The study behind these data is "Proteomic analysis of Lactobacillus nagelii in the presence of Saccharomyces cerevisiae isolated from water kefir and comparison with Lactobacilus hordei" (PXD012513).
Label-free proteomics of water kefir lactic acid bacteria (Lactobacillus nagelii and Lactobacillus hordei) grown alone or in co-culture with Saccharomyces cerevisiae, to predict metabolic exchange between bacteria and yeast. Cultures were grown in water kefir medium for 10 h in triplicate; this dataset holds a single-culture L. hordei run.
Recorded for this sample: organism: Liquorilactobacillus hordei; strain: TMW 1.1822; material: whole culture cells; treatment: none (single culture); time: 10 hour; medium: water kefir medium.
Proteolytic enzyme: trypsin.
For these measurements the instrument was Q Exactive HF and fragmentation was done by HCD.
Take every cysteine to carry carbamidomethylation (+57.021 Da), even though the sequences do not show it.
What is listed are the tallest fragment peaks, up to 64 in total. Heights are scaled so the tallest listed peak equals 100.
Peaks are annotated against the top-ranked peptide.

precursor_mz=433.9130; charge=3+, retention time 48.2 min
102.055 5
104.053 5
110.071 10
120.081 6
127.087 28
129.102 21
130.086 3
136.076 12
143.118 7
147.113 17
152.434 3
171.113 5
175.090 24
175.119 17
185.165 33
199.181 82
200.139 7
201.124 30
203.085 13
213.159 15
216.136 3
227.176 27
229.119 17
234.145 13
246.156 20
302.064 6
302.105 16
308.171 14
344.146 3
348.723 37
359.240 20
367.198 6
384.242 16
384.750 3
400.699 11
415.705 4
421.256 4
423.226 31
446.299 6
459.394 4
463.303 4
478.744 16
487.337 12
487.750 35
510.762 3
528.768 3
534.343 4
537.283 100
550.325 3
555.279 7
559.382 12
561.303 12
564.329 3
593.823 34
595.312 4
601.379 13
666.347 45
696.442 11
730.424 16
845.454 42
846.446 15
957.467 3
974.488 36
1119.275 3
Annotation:
537.283: y9²⁺
199.181: a2
845.454: y7
974.488: y8
487.750: y8²⁺
593.823: y10²⁺
185.165: int(LV-CO)
423.226: y7²⁺
201.124: int(VE-CO)
227.176: b2
246.156: y2
359.240: y3
175.119: y1
229.119: int(VE)
730.424: y6
478.744: y8-H2O²⁺
213.159: int(LV)
601.379: y5
487.337: y4
102.055: immonium E
957.467: y8-NH3
344.146: int(VED)
528.768: y9-NH3²⁺
Suggested sequence: ILVEDENKLAR - 0.99
Mods: none; Formula: C56H98N16O19; Calculated monoisotopic mass: 1298.7194 Da; Share of listed intensity explained: 59%; Backbone bonds with an ion: 10 of 10; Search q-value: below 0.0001; Neutral mass: 1298.717 Da